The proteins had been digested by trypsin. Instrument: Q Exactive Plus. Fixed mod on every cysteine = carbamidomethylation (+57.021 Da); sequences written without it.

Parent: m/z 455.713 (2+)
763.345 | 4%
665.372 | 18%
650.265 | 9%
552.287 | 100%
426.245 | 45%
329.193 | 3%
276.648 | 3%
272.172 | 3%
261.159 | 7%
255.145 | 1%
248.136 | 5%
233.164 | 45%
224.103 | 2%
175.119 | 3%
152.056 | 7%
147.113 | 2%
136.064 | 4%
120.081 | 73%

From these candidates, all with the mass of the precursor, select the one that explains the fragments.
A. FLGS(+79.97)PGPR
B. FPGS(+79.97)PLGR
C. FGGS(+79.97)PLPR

A - FLGS(+79.97)PGPR. Compare the matched b and y ions: 7 for A, 2 for B and 3 for C.

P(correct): 0.99
Matched peaks:
y1 +R 175.12
y2 +P 272.17
y3 +G 329.19
y4 +P 426.25
y6 +GS(+79.97) 650.27
y7 +L 763.35
b2 +FL 261.16
y2-NH3 255.15
y5-H3PO4^2 248.14
y6-H3PO4 552.29
y6-H3PO4^2 276.65
y7-H3PO4 665.37
a2 233.16
Imm-F 120.08